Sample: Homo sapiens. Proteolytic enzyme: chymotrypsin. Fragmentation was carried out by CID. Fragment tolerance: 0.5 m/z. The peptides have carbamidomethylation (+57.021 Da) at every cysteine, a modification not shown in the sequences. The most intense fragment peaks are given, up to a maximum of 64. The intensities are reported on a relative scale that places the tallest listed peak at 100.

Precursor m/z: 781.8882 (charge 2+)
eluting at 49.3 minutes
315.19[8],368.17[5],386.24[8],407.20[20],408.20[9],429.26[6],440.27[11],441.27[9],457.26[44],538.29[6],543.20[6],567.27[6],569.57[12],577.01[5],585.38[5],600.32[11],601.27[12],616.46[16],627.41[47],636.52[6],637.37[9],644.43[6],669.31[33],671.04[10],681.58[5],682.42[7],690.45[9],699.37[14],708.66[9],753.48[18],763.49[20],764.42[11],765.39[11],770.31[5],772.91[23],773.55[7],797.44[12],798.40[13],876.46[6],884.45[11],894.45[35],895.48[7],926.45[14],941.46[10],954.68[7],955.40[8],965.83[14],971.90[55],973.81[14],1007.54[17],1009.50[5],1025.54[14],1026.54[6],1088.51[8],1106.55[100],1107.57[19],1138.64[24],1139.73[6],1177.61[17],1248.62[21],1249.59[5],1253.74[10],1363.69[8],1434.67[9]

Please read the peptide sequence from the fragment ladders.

The precursor ion (m/z 781.8882, charge 2+) has a neutral mass of 1561.762 Da.

Series: y; read from: C-terminus; start: water plus a proton (19.018):
y? 538.29: +519.27 = a stretch that the mass alone does not identify
y? 637.37: +99.08 = V
y? 765.39: +128.02 = K/Q
y? 894.45: +129.06 = E
y? 1009.50: +115.05 = D
y? 1106.55: +97.05 = P
y? 1177.61: +71.06 = A
y? 1248.62: +71.01 = A
y? 1363.69: +115.07 = D
y? 1434.67: +70.98 = A
Gap between the last y ion and the whole peptide (MH+): 128.10 = K/Q

Starting from a proton (1.007), the b series reads from the N-terminus:
b? 315.19: +314.18 = a gap (could be K/Q + W, in either order)
b? 386.24: +71.05 = A
b? 457.26: +71.02 = A
b? 669.31: +212.05 = a gap (could be D + P, or L/I + V, in either order)
b? 798.40: +129.09 = E
b? 926.45: +128.05 = K/Q
b? 1025.54: +99.09 = V
b? 1138.64: +113.10 = L/I
b? 1253.74: +115.10 = D
MH+ minus water minus the last b ion: 291.02 = a gap (could be C(+57.02) + M, or K/Q + Y, in either order)

The steps fix (K/Q)ADAAPDE(K/Q)VLD{291.02}, where a mass stands for residues that they leave open. L stands for leucine or isoleucine, which have the same mass.

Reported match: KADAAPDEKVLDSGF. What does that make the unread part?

291.02: SGF, 291.122 by calculation
The peptide's calculated mass is 1561.762 Da.

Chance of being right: 0.99
Peak identities: b3 315.19, b4-H2O 368.17, b4 386.24, y4-H2O 407.20, a5 429.26, b5-NH3 440.27, b5 457.26, y5 538.29, b12^2 627.41, y6 637.37, b7 669.31, b13^2 671.04, y13^2 682.42, b14^2 699.37, y7 765.39, a8 770.31, precursor-H2O^2 772.91, b8 798.40, y8-H2O 876.46, y8 894.45, y8 13C 895.48, b9 926.45, b10-H2O 1007.54, y9 1009.50, b10 1025.54, b10 13C 1026.54, y10-H2O 1088.51, y10 1106.55, y10 13C 1107.57, b11 1138.64, b11 13C 1139.73, y11 1177.61, y12 1248.62, y12 13C 1249.59, b12 1253.74, y13 1363.69, y14 1434.67